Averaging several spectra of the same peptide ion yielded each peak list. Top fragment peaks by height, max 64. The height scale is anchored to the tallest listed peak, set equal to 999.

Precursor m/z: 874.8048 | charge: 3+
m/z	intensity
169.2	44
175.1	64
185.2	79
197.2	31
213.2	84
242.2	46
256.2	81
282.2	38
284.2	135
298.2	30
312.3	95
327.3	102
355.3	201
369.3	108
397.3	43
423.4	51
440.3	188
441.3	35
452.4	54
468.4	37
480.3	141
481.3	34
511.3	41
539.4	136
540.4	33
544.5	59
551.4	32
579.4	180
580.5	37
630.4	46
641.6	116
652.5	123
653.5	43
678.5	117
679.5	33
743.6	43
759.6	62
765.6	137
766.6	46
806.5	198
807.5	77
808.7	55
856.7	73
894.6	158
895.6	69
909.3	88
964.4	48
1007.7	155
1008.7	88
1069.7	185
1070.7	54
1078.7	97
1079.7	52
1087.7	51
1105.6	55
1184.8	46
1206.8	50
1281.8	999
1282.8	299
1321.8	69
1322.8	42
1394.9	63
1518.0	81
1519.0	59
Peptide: DNLHVVQPTTPVDQALELLVQHR (confidence 0.99)
Formula: C115H188N34O36
Calculated mass: 2621.3925 Da
Order not fixed by the main ion series: D1-H4, P8-T10, P11-V12
Assigned peaks: 175.1 (y1); 213.2 (b2-NH3); 312.3 (y2); 440.3 (y3); 441.3 (y3 13C); 480.3 (b4); 481.3 (b4 13C); 539.4 (y4); 540.4 (y4 13C); 551.4 (a5); 579.4 (b5); 580.5 (b5 13C); 652.5 (y5); 653.5 (y5 13C); 678.5 (b6); 679.5 (b6 13C); 759.6 (y13++); 765.6 (y6); 766.6 (y6 13C); 806.5 (b7); 807.5 (b7 13C); 894.6 (y7); 895.6 (y7 13C); 909.3 (y16++); 1007.7 (y8); 1008.7 (y8 13C); 1078.7 (y9); 1079.7 (y9 13C); 1087.7 (b10-H2O); 1105.6 (b10); 1184.8 (b11-H2O); 1206.8 (y10); 1321.8 (y11); 1322.8 (y11 13C); 1518.0 (y13); 1519.0 (y13 13C)

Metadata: The sample analysed here came from Zea mays. Fragmentation method: HCD. MS2 resolution: low (0.5 m/z tolerance).